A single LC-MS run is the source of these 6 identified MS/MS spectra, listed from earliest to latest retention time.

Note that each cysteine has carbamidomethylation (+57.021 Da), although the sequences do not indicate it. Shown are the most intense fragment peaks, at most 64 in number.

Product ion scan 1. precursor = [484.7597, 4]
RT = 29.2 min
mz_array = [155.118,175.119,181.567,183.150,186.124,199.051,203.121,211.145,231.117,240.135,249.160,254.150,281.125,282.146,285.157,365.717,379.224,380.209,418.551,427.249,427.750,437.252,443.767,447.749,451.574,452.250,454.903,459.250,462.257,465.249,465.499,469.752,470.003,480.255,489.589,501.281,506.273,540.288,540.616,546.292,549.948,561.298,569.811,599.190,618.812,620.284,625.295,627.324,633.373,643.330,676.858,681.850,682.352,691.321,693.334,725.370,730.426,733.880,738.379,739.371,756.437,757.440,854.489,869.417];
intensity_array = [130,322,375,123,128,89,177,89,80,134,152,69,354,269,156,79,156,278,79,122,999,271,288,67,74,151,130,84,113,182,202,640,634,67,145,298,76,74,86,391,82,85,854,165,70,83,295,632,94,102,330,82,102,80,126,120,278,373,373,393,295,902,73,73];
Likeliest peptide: EK[+42.0106]K[+42.0106]NVDHDRPPVYVR
Confidence in the match: highly likely, 90%
Lower-ranked matches: none found
Modifications: acetylation on K2 and acetylation on K3
Formula: C85H134N26O26
Calculated mass: 1934.9963 Da
Backbone bonds with an ion: 11 of 14
Protein: Glycosylphosphatidylinositol anchor biosynthesis protein 11 (GPI11, Q06636)
Residues: 30-44
Measured neutral mass: 1935.010 Da
Matched peaks: 175.119 y_1 | 282.146 b_2-H2O | 365.717 y_6^2 | 380.209 y_9^3 | 418.551 y_10^3 | 437.252 y_3 | 443.767 y_7^2 | 451.574 y_11^3 | 452.250 b_3-H2O | 480.255 prec-H2O^4 | 489.589 y_12^3 | 501.281 y_8^2 | 546.292 y_13^3 | 561.298 y_9-NH3^2 | 569.811 y_9^2 | 618.812 y_10-NH3^2 | 627.324 y_10^2 | 633.373 y_5 | 676.858 y_11^2 | 725.370 y_12-NH3^2 | 730.426 y_6 | 733.880 y_12^2

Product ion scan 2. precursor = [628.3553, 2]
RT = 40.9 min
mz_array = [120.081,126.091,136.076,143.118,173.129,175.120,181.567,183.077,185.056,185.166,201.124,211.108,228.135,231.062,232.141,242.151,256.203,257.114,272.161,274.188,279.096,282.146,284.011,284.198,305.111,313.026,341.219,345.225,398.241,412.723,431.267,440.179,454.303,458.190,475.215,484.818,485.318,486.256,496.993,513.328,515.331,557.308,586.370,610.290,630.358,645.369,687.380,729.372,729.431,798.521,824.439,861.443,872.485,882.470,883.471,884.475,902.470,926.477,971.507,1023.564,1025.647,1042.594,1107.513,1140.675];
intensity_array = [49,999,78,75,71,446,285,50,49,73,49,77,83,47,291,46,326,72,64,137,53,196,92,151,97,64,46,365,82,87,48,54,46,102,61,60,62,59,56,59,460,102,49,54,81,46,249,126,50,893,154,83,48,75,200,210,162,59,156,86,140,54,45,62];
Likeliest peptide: K[+42.0106]LFHGALVDGR at M+1
Confidence in the match: highly likely, 85%
Lower-ranked matches: none found
Modifications: acetylation on K1
Formula: C57H91N17O15
Calculated mass: 1253.6881 Da
Backbone bonds with an ion: 6 of 10
Protein: Uncharacterized protein YHR127W (YHR127W, P38833)
Residues: 217-227
Measured neutral mass: 1254.696 Da (M+1 peak)
Matched peaks: 120.081 immonium F | 126.091 immonium K(ac)-NH3 | 143.118 a_1 | 175.120 y_1 | 232.141 y_2 | 242.151 int(GAL) | 256.203 a_2 | 284.198 b_2 | 341.219 int(GALV) | 412.723 y_8^2 | 431.267 b_3 | 486.256 y_9^2 | 630.358 y_6 | 687.380 y_7 | 824.439 y_8 | 971.507 y_9 | 1023.564 b_9

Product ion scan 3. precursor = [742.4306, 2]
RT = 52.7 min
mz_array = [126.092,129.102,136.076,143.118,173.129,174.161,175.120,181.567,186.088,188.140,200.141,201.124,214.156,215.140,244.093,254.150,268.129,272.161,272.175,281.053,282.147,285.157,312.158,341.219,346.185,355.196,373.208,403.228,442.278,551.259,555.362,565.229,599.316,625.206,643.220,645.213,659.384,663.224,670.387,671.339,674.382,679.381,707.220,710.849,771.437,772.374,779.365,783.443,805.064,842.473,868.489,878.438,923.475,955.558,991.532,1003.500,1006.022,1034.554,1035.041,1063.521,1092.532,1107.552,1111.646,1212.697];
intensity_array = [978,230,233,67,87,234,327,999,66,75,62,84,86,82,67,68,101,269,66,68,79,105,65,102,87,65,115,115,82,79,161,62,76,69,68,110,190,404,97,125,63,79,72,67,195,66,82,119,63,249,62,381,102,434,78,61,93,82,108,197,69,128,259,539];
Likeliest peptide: TK[+42.0106]TGVLTADIK[+42.0106]PR
Confidence in the match: highly likely, 85%
Lower-ranked matches: none found
Modifications: acetylation on K2 and acetylation on K11
Formula: C65H114N18O21
Calculated mass: 1482.8406 Da
Backbone bonds with an ion: 9 of 12
Protein: SEH-associated protein 4 (SEA4, P38164)
Residues: 863-875
Measured neutral mass: 1482.847 Da
Matched peaks: 126.092 immonium K(ac)-NH3 | 143.118 immonium K(ac) | 175.120 y_1 | 254.150 b_2-H2O | 272.161 b_2 | 272.175 y_2 | 355.196 b_3-H2O | 373.208 b_3 | 442.278 y_3 | 555.362 y_4 | 670.387 y_5 | 842.473 y_7 | 955.558 y_8 | 1111.646 y_10

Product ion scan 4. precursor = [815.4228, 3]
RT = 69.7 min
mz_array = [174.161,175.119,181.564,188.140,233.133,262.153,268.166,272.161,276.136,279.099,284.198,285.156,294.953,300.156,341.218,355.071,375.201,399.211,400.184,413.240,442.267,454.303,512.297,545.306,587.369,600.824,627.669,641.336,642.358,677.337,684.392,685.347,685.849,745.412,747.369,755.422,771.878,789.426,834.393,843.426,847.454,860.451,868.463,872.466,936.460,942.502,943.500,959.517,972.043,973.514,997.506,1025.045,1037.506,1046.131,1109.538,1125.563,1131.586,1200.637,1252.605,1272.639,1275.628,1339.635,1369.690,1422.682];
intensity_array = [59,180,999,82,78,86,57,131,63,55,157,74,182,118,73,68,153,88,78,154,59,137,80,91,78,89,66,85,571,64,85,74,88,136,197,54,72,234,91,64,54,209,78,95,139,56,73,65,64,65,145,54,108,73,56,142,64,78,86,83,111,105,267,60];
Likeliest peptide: IK[+42.0106]K[+42.0106]TELYDPFQENLEIHSR
Confidence in the match: highly likely, 85%
Lower-ranked matches: none found
Modifications: acetylation on K2 and acetylation on K3
Formula: C110H170N28O35
Calculated mass: 2443.2383 Da
Backbone bonds with an ion: 13 of 18
Protein: Enhancer of polycomb-like protein 1 (EPL1, P43572)
Residues: 614-632
Measured neutral mass: 2443.247 Da
Matched peaks: 175.119 y_1 | 262.153 y_2 | 284.198 b_2 | 399.211 y_3 | 442.267 int(K[+42.0106]K[+42.0106]T) | 454.303 b_3 | 512.297 y_4 | 641.336 y_5 | 684.392 b_5 | 685.347 y_11^2 | 685.849 y_11^2 13C | 868.463 y_7 | 936.460 y_15-H2O^2 | 997.506 y_8 | 1125.563 y_9 | 1272.639 y_10 | 1369.690 y_11

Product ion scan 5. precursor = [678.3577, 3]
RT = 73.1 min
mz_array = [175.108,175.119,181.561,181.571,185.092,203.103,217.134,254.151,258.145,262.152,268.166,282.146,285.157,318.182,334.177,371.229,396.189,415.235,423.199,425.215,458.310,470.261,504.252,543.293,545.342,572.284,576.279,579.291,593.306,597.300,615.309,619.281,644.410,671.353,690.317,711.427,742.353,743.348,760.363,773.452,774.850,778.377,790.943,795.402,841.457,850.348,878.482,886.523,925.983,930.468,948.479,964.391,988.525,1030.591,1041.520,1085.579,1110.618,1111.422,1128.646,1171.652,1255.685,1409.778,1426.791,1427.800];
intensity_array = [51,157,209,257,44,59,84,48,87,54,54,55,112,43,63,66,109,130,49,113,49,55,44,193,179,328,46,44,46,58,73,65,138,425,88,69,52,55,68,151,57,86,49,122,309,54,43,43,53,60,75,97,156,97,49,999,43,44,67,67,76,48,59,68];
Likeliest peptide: TTQGGK[+42.0106]YK[+42.0106]PFK[+42.0106]VFYSR
Confidence in the match: highly likely, 90%
Lower-ranked matches: none found
Modifications: acetylation on K6, acetylation on K8 and acetylation on K11
Formula: C96H141N23O26
Calculated mass: 2032.0418 Da
Backbone bonds with an ion: 11 of 15
Protein: S-adenosylmethionine decarboxylase proenzyme (SPE2, P21182)
Residues: 128-143
Measured neutral mass: 2032.051 Da
Matched peaks: 175.108 a_2 | 175.119 y_1 | 185.092 b_2-H2O | 203.103 b_2 | 262.152 y_2 | 268.166 int(K[+42.0106]P) | 285.157 int(GGK[+42.0106]) | 318.182 int(FK[+42.0106]) | 334.177 int(K[+42.0106]Y) | 415.235 int(K[+42.0106]PF) | 425.215 y_3 | 543.293 y_8^2 | 572.284 y_4 | 597.300 b_6-H2O | 615.309 b_6 | 671.353 y_5 | 760.363 b_7-H2O | 778.377 b_7 | 841.457 y_6 | 930.468 b_8-H2O | 948.479 b_8 | 988.525 y_7 | 1085.579 y_8 | 1255.685 y_9

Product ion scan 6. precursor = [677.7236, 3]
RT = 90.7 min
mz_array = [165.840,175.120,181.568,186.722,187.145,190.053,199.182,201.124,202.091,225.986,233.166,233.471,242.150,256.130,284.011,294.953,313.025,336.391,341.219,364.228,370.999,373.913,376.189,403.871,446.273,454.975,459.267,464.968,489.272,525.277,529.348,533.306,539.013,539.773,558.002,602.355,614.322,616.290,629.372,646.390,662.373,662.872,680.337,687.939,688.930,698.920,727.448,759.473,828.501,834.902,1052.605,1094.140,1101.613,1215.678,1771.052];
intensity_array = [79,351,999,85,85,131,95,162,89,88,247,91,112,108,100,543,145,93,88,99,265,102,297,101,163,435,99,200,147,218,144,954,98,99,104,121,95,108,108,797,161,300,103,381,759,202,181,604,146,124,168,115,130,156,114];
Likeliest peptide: FIDILTLNDGK[+42.0106]LLSTK[+42.0106]R
Confidence in the match: highly likely, 90%
Lower-ranked matches: none found
Modifications: acetylation on K11 and acetylation on K16
Formula: C92H155N23O28
Calculated mass: 2030.1412 Da
Backbone bonds with an ion: 9 of 16
Protein: Pre-mRNA-processing ATP-dependent RNA helicase PRP5 (PRP5, P21372)
Residues: 392-408
Measured neutral mass: 2030.149 Da
Matched peaks: 175.120 y_1 | 233.166 a_2 | 341.219 int(GK[+42.0106]L) | 376.189 b_3 | 446.273 y_3 | 489.272 b_4 | 533.306 y_4 | 602.355 b_5 | 646.390 y_5 | 759.473 y_6 | 1215.678 y_10

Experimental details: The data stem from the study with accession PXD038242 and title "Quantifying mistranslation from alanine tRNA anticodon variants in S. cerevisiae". This sample is of Saccharomyces cerevisiae origin. Sample conditions: material: cells; medium: medium lacking leucine and uracil. Proteolysis: trypsin. Data were collected with HCD fragmentation on Orbitrap Eclipse.